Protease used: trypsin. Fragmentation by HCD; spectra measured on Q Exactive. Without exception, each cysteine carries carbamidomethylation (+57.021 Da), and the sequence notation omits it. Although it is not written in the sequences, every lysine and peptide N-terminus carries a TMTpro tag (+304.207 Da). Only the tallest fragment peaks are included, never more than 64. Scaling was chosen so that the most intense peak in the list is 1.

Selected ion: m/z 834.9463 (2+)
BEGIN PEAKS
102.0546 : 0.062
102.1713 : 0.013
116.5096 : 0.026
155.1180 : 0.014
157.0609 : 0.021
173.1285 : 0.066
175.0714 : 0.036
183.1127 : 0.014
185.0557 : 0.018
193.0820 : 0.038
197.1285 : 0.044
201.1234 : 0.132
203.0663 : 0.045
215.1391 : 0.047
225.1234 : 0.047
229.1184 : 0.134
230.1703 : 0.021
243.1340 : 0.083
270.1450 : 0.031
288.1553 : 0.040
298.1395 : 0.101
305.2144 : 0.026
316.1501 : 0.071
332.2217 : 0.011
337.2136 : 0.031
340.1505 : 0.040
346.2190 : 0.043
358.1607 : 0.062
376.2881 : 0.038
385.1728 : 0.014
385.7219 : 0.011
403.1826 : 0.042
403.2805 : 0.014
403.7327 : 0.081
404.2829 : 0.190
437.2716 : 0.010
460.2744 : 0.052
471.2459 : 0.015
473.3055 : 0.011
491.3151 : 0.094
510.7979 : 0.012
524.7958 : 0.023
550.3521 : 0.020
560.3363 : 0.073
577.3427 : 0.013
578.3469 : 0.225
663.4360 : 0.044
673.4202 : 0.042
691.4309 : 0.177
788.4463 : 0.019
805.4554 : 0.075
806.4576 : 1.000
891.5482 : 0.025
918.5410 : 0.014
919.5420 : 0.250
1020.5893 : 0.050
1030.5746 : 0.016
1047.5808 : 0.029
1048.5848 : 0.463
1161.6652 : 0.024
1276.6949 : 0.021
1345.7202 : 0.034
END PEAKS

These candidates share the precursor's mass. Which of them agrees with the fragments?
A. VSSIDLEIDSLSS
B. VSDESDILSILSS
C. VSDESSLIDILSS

VSSIDLEIDSLSS, option A. b and y ions that find a matching peak: 10 for A, 3 for B and 3 for C.

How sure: 0.99
Ion assignments:
mz,ion
102.0546,imm(E)
173.1285,internal-SI-CO
175.0714,y2-H2O
183.1127,internal-SI-H2O
185.0557,internal-DS-H2O
193.0820,y2
201.1234,internal-SI
203.0663,internal-DS
215.1391,internal-LE-CO
225.1234,internal-LE-H2O
229.1184,internal-ID
243.1340,internal-LE
288.1553,y3-H2O
298.1395,internal-SID-H2O
305.2144,intact tag
316.1501,internal-SID
340.1505,internal-DLE-H2O
358.1607,internal-DLE
376.2881,a1
403.1826,internal-SSID
404.2829,b1
471.2459,internal-IDLE
473.3055,b2-H2O
491.3151,b2
550.3521,a3
560.3363,b3-H2O
578.3469,b3
663.4360,a4
673.4202,b4-H2O
691.4309,b4
788.4463,b5-H2O
806.4576,b5
891.5482,a6
919.5420,b6
1020.5893,a7
1030.5746,b7-H2O
1048.5848,b7
1161.6652,b8
1276.6949,b9
1345.7202,b10-H2O